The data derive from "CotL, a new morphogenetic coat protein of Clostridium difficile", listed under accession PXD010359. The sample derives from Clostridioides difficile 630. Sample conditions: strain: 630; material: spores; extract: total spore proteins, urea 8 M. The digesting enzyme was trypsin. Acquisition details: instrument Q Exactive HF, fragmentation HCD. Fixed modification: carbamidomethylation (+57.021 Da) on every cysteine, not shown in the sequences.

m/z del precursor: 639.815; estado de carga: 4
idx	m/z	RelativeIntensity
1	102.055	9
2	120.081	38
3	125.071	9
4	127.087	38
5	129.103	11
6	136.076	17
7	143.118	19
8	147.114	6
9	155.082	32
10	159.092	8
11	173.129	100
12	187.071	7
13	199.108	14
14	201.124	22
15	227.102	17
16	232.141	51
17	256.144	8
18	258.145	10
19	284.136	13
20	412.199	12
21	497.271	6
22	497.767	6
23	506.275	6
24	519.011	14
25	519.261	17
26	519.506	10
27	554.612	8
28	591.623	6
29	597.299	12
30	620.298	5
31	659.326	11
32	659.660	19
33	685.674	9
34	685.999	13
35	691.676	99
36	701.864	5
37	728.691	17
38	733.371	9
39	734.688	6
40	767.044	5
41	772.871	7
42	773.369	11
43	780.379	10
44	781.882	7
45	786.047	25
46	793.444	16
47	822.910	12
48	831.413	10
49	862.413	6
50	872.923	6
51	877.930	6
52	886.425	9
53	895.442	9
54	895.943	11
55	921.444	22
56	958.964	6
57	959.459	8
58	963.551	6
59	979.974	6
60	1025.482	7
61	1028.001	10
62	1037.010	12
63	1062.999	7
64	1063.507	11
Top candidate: SLGPEPWQVCYVEPSRRPADGR (0.99)
Elemental formula: C111H170N34O34S
Calculated monoisotopic mass: 2555.2339 Da
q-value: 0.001
Species: Clostridioides difficile
Ions assigned:
102.055 → immonium E
127.087 → int. GP-CO
136.076 → immonium Y
155.082 → int. GP
159.092 → immonium W
173.129 → a2
187.071 → int. AD
199.108 → int. PE-CO
201.124 → b2
227.102 → int. PE
232.141 → y2
258.145 → b3
412.199 → int. PWQ
497.271 → y9-H2O(2+)
497.767 → y9-NH3(2+)
506.275 → y9(2+)
554.612 → y14(3+)
597.299 → y15(3+)
659.326 → y16(3+)
659.660 → y16(3+)+i
691.676 → y17(3+)
701.864 → y12(2+)
734.688 → y18(3+)
767.044 → y19(3+)
772.871 → y13-H2O(2+)
773.369 → y13-NH3(2+)
781.882 → y13(2+)
786.047 → y20(3+)
831.413 → y14(2+)
979.974 → y16-NH3(2+)
1028.001 → y17-H2O(2+)
1037.010 → y17(2+)